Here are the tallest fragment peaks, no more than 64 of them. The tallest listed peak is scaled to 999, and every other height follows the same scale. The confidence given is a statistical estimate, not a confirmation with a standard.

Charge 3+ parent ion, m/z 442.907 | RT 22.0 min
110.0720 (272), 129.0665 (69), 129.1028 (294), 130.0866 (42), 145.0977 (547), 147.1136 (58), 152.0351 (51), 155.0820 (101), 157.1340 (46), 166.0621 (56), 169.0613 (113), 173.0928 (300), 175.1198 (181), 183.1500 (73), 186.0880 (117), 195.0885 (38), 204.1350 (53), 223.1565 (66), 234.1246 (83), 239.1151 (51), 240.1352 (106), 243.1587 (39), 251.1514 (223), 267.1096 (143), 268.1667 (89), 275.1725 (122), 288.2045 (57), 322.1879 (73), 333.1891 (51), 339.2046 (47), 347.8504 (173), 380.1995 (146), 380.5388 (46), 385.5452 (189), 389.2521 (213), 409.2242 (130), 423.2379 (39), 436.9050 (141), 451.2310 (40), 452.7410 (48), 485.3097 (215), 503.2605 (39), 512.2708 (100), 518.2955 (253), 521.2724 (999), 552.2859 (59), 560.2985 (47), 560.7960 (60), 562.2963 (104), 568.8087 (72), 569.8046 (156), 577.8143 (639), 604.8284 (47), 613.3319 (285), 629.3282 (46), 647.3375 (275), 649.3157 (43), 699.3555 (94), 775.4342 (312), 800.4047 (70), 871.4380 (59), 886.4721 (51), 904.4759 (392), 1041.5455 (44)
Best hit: TALHEKEETLR - confident
Modified residues: none | Elemental formula: C56H95N17O20 | Monoisotopic mass: 1325.6939 Da | Cleavages seen: 10 of 10 | From protein: Pericentrin (PCNT, O95613) | Protein's organism: Homo sapiens | Residues the ladder does not order: none
Assigned peaks: 175.1198 (y1), 288.2045 (y2), 389.2521 (y3), 518.2955 (y4), 647.3375 (y5), 775.4342 (y6), 904.4759 (y7), 452.7410 (y7^2), 1041.5455 (y8), 521.2724 (y8^2), 347.8504 (y8^3), 577.8143 (y9^2), 385.5452 (y9^3), 613.3319 (y10^2), 409.2242 (y10^3), 173.0928 (b2), 423.2379 (b4), 552.2859 (b5), 629.3282 (y5-H2O), 886.4721 (y7-H2O), 512.2708 (y8-H2O^2), 568.8087 (y9-H2O^2), 155.0820 (b2-H2O), 268.1667 (b3-H2O), 145.0977 (a2), 436.9050 (p-H2O^3), 223.1565 (LH-CO internal), 239.1151 (HE-CO internal), 251.1514 (LH internal), 267.1096 (HE internal), 322.1879 (ALH internal), 451.2310 (ALHE internal), 110.0720 (imm. H)

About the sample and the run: organism=Homo sapiens. Digestion was done with trypsin. Method used for fragmentation: HCD.